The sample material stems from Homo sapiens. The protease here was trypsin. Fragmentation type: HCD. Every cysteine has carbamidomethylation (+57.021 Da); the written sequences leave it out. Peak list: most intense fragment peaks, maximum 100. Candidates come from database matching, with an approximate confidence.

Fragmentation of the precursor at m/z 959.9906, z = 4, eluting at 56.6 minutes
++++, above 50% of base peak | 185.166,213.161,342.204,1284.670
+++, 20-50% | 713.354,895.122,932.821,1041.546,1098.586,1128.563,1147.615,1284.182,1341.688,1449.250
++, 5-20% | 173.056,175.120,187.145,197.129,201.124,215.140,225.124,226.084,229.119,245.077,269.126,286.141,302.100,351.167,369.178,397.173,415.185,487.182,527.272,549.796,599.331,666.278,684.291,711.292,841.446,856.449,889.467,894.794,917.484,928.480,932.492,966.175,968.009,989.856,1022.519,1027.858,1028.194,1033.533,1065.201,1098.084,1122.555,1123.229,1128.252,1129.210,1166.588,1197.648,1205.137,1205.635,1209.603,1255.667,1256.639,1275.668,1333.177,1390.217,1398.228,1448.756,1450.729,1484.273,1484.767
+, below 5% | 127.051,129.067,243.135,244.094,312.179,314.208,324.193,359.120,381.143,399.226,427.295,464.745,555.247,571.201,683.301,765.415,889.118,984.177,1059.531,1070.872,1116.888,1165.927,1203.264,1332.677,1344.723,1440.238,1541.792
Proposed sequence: IVEIGDENATLDGTDVLFTGREFFVGLSKWTNHR
ID confidence: 99%
Monoisotopic mass: 3835.9170 Da
Share of listed intensity explained: 74%
Cleavages seen: 24 of 33
Protein: Putative hydrolase DDAH2 (DDAH2, O95865)
Residues: 114-147
Species: Homo sapiens
Neutral mass: 3835.933 Da
Order taken from the database: I1-V2, I4-D6, L17-F18, G20-F23, G26-L27, T31-N32
Labelled peaks: internal GD (173.056) | y1+ (175.120) | a2+ (185.166) | internal TL-CO (187.145) | internal TL-H2O (197.129) | internal LS (201.124) | b2+ (213.161) | internal TL (215.140) | internal EI-H2O (225.124) | internal EN-H2O (226.084) | internal VE (229.119) | internal EI (243.135) | internal EN (244.094) | internal DE (245.077) | internal IGD (286.141) | internal GDE (302.100) | y2+ (312.179) | a3+ (314.208) | b3-H2O+ (324.193) | b3+ (342.204) | internal DEN (359.120) | internal VEIG (399.226) | internal EIGD (415.185) | y7++ (464.745) | y4+ (527.272) | y9++ (549.796) | y10++ (599.331) | y5+ (713.354) | y19+++ (765.415) | y6+ (841.446) | y22+++ (856.449) | y23+++ (894.794) | y23+++ M+1 (895.122) | y15++ (917.484) | y7+ (928.480) | y24+++ (932.492) | y24+++ M+1 (932.821) | y25+++ (966.175) | y16++ (968.009) | y26+++ (989.856) | y27+++ (1027.858) | y27+++ M+1 (1028.194) | y28+++ (1070.872) | y18++ (1098.084) | y9+ (1098.586) | y19++ (1147.615) | y31+++ (1165.927) | y10+ (1197.648) | y20++ (1205.137) | y20++ M+1 (1205.635) | y21++ (1255.667) | y22-NH3++ (1275.668) | y22++ (1284.182) | y23-H2O++ (1332.677) | y23-NH3++ (1333.177) | y23++ (1341.688) | y11+ (1344.723) | y24++ (1398.228) | y25-NH3++ (1440.238) | y25++ (1448.756) | y25++ M+1 (1449.250) | y26++ (1484.273) | y26++ M+1 (1484.767)